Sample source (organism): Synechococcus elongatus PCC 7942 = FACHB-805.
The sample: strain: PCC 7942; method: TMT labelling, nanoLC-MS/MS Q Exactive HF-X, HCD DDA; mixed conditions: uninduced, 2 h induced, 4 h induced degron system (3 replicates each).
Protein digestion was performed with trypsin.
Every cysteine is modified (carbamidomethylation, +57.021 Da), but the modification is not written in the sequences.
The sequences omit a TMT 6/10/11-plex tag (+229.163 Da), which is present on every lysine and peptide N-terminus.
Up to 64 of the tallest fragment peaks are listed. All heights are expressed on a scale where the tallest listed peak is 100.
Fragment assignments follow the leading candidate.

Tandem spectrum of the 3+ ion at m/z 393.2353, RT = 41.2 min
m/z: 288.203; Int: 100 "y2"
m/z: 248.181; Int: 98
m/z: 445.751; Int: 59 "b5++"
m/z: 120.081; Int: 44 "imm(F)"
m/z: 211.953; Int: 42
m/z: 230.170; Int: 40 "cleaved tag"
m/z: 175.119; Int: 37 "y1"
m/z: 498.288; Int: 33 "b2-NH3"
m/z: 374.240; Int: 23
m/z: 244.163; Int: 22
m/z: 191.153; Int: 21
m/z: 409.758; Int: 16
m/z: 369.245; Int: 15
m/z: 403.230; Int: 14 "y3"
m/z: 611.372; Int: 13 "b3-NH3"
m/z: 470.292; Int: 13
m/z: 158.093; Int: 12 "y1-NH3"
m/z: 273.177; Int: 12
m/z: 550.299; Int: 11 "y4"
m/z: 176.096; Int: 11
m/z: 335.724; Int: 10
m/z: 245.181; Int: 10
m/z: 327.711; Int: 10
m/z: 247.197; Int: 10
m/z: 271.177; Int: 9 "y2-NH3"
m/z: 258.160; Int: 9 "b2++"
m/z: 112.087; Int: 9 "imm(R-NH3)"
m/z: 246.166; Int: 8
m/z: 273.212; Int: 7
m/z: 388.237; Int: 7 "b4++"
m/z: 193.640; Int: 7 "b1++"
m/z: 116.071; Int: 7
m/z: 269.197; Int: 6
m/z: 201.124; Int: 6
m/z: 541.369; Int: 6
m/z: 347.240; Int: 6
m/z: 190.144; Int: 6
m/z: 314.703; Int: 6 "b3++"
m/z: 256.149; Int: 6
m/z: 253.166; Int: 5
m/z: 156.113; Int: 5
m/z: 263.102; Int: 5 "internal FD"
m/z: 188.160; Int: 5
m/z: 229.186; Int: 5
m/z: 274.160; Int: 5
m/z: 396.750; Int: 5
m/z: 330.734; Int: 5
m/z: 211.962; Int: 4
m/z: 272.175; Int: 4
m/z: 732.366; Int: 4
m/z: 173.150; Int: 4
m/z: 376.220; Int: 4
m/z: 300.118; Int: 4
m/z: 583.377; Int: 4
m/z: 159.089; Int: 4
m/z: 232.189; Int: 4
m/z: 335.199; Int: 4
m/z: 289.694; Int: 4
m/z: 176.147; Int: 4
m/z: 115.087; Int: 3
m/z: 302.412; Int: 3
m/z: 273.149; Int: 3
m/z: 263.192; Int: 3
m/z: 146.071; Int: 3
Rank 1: RELFDLR, probability 0.99
PTMs: only the fixed ones
Bonds covered: 6 of 6
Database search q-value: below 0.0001
Source protein: Large ribosomal subunit protein uL29 (rpmC, Q31L15)
Precursor neutral mass: 1176.684 Da
Order taken from the database: none